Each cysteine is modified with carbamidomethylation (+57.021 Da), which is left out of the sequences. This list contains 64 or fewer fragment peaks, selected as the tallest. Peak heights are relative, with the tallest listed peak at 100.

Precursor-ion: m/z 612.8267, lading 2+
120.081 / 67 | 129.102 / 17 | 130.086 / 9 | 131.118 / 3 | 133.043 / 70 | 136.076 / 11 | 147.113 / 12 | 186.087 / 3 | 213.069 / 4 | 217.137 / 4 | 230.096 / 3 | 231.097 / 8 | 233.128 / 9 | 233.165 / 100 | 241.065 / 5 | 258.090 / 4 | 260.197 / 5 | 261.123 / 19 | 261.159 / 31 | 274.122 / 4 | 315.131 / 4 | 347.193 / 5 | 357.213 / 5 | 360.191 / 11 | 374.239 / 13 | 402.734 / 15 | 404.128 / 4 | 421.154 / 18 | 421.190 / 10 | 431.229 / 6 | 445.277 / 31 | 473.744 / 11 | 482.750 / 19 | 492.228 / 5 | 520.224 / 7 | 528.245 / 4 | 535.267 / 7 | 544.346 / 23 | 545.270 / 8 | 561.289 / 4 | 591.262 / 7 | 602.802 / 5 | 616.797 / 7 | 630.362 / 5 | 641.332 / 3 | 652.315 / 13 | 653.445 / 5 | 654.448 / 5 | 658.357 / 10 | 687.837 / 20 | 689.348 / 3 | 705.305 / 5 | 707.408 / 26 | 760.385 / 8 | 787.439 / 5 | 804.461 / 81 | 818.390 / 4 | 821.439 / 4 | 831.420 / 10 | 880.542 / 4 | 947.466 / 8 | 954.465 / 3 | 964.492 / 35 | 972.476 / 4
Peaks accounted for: y1 +K = 147.113, y2 +L = 260.197, y3 +N = 374.239, y4 +A = 445.277, y5 +V = 544.346, y6 +Y = 707.408, y7 +P = 804.461, y7++ = 402.734, y8 +C = 964.492, y8++ = 482.750, b2 +FI = 261.159, b3 +C = 421.190, y1-H2O = 129.102, y1-NH3 = 130.086, y3-NH3 = 357.213, y7-NH3 = 787.439, y8-NH3 = 947.466, a2 = 233.165, int. AN = 186.087, int. CP-CO = 230.096, int. PY-CO = 233.128, int. CP = 258.090, int. PY = 261.123, int. IC = 274.122, int. PYV = 360.191, int. CPY = 421.154, int. PYVA = 431.229, int. CPYV = 520.224, int. PYVAN = 545.270, int. PYVANL = 658.357, immonium F = 120.081, immonium C(cam) = 133.043, immonium Y = 136.076
Candidate: FICPYVANLK (prob. 99%)
Modified residues: only the fixed ones
Molecular formula: C58H89N13O14S
Calculated mass: 1223.6373 Da
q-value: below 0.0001
Residues whose order the peaks leave open: F1-I2

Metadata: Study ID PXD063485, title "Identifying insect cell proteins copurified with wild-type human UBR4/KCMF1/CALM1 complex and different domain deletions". The material is from Trichoplusia ni. Experimental condition: strain: High Five cells; material: purified recombinant human UBR4/KCMF1/CALM1 complex with copurified insect proteins; extract: HisTrap affinity and size-exclusion purification. The digestion used trypsin. Fragmentation: HCD; instrument: Orbitrap Exploris 480.